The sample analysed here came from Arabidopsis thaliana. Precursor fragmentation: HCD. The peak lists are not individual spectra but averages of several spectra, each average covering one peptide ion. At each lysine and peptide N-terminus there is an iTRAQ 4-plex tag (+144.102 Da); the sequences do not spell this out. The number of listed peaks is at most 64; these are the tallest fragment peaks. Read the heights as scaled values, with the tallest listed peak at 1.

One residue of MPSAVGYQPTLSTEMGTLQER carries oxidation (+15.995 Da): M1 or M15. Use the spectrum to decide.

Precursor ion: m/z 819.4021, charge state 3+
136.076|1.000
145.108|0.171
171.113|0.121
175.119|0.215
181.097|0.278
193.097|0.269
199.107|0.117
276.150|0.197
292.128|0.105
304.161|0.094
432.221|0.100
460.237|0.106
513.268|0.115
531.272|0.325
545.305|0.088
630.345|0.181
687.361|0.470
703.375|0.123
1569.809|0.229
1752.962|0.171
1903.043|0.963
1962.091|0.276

Fits M15, not M1: b1 at 276.150, b4 at 531.272 and b6 at 687.361. The peptide is MPSAVGYQPTLSTEM[Oxidation]GTLQER; the site is M15.

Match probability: 99%
Labelled peaks:
ion	m/z
Imm-Y	136.076
tag ion	145.108
internal AV	171.113
y1	175.119
internal PT-H2O	181.097
internal PT	199.107
b1	276.150
internal YQ	292.128
y2	304.161
y3	432.221
b3	460.237
b4	531.272
y4	545.305
b5	630.345
b6	687.361
y6	703.375